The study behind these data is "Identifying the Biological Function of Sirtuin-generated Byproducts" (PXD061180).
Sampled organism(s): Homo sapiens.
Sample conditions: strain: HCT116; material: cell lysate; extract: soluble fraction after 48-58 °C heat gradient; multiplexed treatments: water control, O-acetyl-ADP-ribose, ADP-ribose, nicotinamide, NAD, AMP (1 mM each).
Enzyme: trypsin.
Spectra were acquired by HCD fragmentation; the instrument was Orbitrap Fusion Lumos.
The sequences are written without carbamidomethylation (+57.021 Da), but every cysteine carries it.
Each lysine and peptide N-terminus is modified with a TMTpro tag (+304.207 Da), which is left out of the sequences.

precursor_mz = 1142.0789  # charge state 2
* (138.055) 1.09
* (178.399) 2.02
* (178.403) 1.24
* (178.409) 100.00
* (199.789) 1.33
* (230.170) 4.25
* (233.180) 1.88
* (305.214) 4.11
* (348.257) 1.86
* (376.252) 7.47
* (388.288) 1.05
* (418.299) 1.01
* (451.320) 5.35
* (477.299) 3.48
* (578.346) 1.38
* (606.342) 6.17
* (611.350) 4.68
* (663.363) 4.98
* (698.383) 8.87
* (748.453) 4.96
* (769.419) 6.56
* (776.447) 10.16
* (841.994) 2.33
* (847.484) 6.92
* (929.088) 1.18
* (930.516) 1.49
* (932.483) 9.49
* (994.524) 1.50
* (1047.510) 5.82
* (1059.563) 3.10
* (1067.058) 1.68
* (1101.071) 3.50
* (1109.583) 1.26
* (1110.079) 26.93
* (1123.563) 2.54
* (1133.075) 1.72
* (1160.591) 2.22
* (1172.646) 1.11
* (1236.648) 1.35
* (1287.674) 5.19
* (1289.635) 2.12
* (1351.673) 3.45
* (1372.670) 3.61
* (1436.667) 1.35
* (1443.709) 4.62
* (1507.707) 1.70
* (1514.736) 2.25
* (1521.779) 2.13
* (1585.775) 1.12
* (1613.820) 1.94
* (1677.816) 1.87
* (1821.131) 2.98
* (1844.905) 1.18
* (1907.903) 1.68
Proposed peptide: ATEGIAM[+15.9949]EIDYASCK (prob. 99%)
Modified residues: oxidation on M7; Calculated mass: 2282.1420 Da; Precursor mass error: +0.6 ppm; Bonds covered: 14 of 14; From protein: Paired amphipathic helix protein Sin3a (SIN3A, Q96ST3); Species: Homo sapiens
Identified fragments: whole tag 305.214, a1 348.257, b1 376.252, y1 451.320, b2 477.299, a3 578.346, b3 606.342, y2 611.350, b4 663.363, y3 698.383, a5 748.453, y4 769.419, b5 776.447, b6 847.484, b7-CH4SO 930.516, y5 932.483, b7 994.524, y6 1047.510, b8-CH4SO 1059.563, parent-CH4SO++ 1110.079, b8 1123.563, parent-H2O++ 1133.075, y7 1160.591, b9-CH4SO 1172.646, b9 1236.648, b10-CH4SO 1287.674, y8 1289.635, b10 1351.673, y9-CH4SO 1372.670, y9 1436.667, y10-CH4SO 1443.709, y10 1507.707, b11 1514.736, b12-CH4SO 1521.779, b12 1585.775, y12-CH4SO 1613.820, y12 1677.816, y14 1907.903